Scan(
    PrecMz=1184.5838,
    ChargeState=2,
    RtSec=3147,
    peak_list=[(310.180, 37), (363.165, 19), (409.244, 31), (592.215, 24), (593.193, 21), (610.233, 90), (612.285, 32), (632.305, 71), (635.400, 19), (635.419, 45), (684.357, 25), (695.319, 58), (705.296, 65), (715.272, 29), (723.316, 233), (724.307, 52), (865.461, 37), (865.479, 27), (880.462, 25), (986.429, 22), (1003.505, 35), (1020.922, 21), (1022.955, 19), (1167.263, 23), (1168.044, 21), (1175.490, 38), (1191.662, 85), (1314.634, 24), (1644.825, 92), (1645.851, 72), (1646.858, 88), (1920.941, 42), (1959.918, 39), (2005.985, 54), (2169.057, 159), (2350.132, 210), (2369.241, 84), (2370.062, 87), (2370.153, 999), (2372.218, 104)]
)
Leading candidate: AQYSC[Carbamidomethyl]LPNENGGIVDDLIVYK
Assignment confidence: 0.90
Molecular formula: C104H162N26O35S; Theoretical neutral mass: 2367.1417 Da; Backbone bonds with an ion: 9 of 20; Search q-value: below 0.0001; Source protein: Aminomethyltransferase (gcvT, A0A3M7LE30); Residues: 81-101; Protein's organism: Chryseobacterium nematophagum; Neutral mass: 2367.153 Da; Stretches of unproven order: A1-Q2, S4-C5, P7-N10, G11-V14, Y20-K21
Fragment ions: 310.18 (y2); 363.17 (b3); 409.24 (y3); 592.22 (b5-H2O); 593.19 (b5-NH3); 610.23 (b5); 635.42 (y5); 695.32 (a6); 705.30 (b6-H2O); 723.32 (b6); 865.46 (y7); 1003.51 (y18^2); 1191.66 (y11); 1645.85 (y15); 1646.86 (y15 isotope); 1959.92 (b18); 2005.99 (y18); 2169.06 (y19)

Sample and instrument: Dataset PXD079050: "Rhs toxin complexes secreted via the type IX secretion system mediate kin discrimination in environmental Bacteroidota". Origin (species): Chryseobacterium nematophagum. Digestion: trypsin. Instrument used: timsTOF HT.